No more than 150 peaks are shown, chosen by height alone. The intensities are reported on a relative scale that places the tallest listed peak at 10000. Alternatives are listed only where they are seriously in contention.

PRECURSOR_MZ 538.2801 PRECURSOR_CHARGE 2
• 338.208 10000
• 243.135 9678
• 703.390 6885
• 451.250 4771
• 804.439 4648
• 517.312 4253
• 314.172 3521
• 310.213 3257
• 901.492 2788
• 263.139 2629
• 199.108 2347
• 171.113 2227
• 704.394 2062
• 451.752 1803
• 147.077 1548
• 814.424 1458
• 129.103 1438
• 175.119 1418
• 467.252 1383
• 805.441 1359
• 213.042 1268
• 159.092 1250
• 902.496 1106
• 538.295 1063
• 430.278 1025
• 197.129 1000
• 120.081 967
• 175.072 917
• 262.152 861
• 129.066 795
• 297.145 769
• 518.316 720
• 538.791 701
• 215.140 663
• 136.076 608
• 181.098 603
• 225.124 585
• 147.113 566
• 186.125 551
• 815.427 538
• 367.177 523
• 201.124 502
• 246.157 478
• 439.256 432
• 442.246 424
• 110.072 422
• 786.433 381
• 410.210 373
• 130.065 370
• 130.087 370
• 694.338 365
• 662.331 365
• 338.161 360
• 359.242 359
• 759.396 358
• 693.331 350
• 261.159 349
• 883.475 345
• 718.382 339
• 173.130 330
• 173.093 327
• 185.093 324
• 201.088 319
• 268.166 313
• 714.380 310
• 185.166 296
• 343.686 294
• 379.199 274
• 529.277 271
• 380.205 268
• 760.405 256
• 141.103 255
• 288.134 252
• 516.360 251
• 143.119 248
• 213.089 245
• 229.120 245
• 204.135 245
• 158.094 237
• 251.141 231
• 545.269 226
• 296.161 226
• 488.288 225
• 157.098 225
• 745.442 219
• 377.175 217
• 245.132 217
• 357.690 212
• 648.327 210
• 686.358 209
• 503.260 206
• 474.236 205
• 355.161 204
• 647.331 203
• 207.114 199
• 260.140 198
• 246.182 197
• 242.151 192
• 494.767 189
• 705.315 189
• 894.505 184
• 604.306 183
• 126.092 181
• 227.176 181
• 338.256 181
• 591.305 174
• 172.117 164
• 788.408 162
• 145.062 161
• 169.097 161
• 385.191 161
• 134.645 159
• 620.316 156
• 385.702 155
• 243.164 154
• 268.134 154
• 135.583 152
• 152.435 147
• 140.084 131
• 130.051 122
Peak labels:
175.12  y1 +R
246.16  y2 +A
359.24  y3 +L
430.28  y4 +A
517.31  y5 +S
703.39  y6 +W
804.44  y7 +T
901.49  y8 +P
451.25  y8(2+)
494.77  y9(2+) +S
175.07  b2 +SS
158.09  y1-NH3
686.36  y6-NH3
343.69  y6-NH3(2+)
786.43  y7-H2O
883.48  y8-H2O
442.25  y8-H2O(2+)
355.16  b4-H2O
147.08  a2
529.28  precursor-H2O(2+)
367.18  PTW-H2O internal
385.19  PTW internal
159.09  imm(W)
451.75  y8(2+) 13C
518.32  y5 13C
704.39  y6 13C
805.44  y7 13C
902.50  y8 13C
Putative peptide: SSPTWSALAR (99%)
Calculated monoisotopic mass: 1074.5458 Da
Error: -0.1 ppm
Share of listed intensity explained: 38%
Bonds covered: 9 of 9
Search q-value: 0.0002
Source protein: Sodium/potassium-transporting ATPase subunit alpha (atp1a1a.4, Q90X33)
Location: 415-424
Taxon: Danio rerio
Measured neutral mass: 1074.546 Da

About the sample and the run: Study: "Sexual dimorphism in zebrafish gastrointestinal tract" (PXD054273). The sample material stems from Danio rerio. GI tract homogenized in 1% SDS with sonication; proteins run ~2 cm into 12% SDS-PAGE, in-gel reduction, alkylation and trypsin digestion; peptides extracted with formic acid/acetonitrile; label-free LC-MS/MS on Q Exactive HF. Recorded for this sample: material: gastrointestinal tract. Proteins were subjected to digestion with trypsin. Instrument: Q Exactive HF; fragmentation: HCD.